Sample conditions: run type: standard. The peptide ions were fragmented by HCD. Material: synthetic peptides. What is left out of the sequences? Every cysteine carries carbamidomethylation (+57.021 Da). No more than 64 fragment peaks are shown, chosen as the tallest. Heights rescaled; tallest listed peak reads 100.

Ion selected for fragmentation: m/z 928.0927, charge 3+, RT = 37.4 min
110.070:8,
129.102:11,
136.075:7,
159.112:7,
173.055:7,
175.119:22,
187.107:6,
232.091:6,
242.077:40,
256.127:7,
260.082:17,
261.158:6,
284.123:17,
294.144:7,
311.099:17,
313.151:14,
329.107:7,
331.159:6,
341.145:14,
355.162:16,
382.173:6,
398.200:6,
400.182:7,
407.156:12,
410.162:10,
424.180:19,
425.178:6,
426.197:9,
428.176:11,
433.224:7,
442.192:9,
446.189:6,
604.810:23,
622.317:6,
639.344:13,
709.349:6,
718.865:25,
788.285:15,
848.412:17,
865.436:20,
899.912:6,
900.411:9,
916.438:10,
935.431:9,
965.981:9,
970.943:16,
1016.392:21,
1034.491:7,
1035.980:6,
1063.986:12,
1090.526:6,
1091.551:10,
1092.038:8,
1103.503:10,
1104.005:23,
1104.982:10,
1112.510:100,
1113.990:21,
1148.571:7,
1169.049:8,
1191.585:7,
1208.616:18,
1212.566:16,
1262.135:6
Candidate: DGSVSLPGEAASCDLDTLEPEHGNRR
Confidence: 0.99
Mods: only the fixed ones | Chemical formula: C112H180N36O45S | Calculated monoisotopic mass: 2781.2624 Da | Explained intensity: 63% | Cleavages seen: 13 of 25 | Order not fixed by the main ion series: D1-G2, S3-V4, G8-E9, S12-D14, L15-D16, T17-E19, P20-E21, H22-R25
Identified fragments: 110.070: H immonium, 159.112: internal SV-CO, 173.055: b2, 175.119: y1, 187.107: internal SV, 232.091: a3, 242.077: b3-H2O, 284.123: internal PGE, 331.159: internal GSVS, 341.145: b4-H2O, 355.162: internal PGEA, 426.197: internal PGEAA, 428.176: b5-H2O, 433.224: y7²⁺, 446.189: b5, 604.810: y10²⁺, 622.317: y5-NH3, 639.344: y5, 718.865: y12²⁺, 848.412: y7-NH3, 865.436: y7, 899.912: y15²⁺, 900.411: y15²⁺+i, 935.431: y16²⁺, 970.943: y17²⁺, 1063.986: y19²⁺, 1103.503: y20-H2O²⁺, 1104.005: y20-H2O²⁺+i, 1112.510: y20²⁺, 1169.049: y21²⁺, 1191.585: y10-NH3, 1208.616: y10, 1212.566: y22²⁺